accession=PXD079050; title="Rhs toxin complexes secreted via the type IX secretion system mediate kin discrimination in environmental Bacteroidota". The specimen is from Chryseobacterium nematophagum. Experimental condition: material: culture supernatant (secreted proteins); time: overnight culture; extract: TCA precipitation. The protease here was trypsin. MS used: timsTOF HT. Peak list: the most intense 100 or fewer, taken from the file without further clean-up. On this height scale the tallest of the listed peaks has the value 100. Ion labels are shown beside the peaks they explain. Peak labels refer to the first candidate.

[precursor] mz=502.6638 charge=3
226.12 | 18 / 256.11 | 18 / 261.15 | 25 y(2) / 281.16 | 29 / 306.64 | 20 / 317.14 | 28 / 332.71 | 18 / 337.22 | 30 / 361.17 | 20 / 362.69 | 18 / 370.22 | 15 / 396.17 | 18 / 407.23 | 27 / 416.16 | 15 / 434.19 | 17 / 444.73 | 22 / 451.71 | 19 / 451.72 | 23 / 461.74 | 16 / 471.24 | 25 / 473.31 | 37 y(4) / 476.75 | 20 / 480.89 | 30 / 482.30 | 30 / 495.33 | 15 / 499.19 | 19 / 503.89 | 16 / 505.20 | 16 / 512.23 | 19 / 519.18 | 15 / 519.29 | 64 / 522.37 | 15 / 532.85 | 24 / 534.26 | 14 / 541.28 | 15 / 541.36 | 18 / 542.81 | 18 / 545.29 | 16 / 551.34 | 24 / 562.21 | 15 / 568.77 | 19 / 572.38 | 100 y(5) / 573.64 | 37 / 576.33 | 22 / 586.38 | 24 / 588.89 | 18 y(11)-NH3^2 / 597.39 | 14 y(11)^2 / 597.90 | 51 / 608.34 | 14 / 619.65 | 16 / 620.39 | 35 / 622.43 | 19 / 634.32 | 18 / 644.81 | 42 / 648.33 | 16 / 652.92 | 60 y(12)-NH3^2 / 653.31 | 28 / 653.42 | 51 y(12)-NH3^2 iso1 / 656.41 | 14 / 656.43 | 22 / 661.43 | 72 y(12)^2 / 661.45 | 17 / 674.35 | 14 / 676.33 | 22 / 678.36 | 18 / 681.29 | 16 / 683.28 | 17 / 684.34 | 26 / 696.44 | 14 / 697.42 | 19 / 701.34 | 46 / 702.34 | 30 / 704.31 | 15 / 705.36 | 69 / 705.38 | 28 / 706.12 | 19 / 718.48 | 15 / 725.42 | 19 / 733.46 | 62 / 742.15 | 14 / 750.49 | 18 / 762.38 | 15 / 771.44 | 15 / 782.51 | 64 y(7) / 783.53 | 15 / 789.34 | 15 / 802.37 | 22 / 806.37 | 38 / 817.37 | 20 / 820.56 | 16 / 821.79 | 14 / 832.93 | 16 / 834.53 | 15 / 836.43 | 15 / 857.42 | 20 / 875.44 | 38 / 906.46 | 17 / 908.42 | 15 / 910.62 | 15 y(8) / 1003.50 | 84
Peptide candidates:
- ALQLGLKPIVVINK | 99%
Chemical formula: C71H128N18O17
Calculated mass: 1504.9705 Da
Precursor mass error: -0.6 ppm
Explained intensity: 18%
Bonds covered: 7 of 13
Protein: Large ribosomal subunit assembly factor BipA (typA, A0A3M7TIZ1)
Protein positions: 115-128
Protein's organism: Chryseobacterium nematophagum
Observed mass: 1504.970 Da
Order taken from the database: A1-L2, L4-L6, P8-I9, V11-I12, N13-K14